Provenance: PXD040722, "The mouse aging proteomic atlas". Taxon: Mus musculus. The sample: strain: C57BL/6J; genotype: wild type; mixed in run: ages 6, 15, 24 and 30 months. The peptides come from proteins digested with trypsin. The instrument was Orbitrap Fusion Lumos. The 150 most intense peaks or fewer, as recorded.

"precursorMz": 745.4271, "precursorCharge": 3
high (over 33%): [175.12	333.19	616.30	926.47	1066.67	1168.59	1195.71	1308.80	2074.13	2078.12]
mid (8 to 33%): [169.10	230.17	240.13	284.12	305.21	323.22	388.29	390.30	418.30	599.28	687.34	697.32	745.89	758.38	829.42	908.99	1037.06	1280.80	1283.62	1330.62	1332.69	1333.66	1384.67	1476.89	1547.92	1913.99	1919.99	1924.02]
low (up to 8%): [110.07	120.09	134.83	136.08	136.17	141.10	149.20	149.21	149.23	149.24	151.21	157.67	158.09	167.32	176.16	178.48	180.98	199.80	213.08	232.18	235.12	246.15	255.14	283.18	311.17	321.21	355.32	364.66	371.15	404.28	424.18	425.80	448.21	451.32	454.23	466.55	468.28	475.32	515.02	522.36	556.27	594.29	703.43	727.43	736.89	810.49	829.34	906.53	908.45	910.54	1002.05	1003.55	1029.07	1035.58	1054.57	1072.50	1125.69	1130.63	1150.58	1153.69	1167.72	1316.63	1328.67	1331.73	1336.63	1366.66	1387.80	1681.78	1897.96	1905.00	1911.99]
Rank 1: [TMTpro]-IK[TMTpro]TDELPAAAPADSAR
Confidence: near certain, 99%
Mods: a TMTpro tag on the N-terminus and a TMTpro tag on K2
Elemental formula: C85[13C]14H166N22[15N]4O31
Backbone bonds with an ion: 14 of 15
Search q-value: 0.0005
Organism: Mus musculus
Precursor neutral mass: 2233.259 Da
Residues whose order the peaks leave open: P11-A12
Fragment matches: 926.47 y_10, 333.19 y_3, 1195.71 b_5, 1308.80 b_6, 616.30 y_6, 1066.67 b_4, 175.12 y_1, 1168.59 y_12, 418.30 b_1, 305.21 intact tag, 758.38 y_8, 1476.89 b_8, 687.34 y_7, 829.42 y_9, 390.30 a_1, 1280.80 a_6, 284.12 int PAD, 599.28 y_6-17, 240.13 int PAA, 908.99 y_15^2, 1384.67 y_14, 169.10 int PA, 1283.62 y_13, 1547.92 b_9, 1150.58 y_12-18, 141.10 int PA-28, 311.17 int PAAA, 908.45 y_10-18, 158.09 y_1-17, 1167.72 a_5, 448.21 y_4, 246.15 y_2, 1366.66 y_14-18, 703.43 b_7^2, 425.80 b_2^2, 371.15 int PADS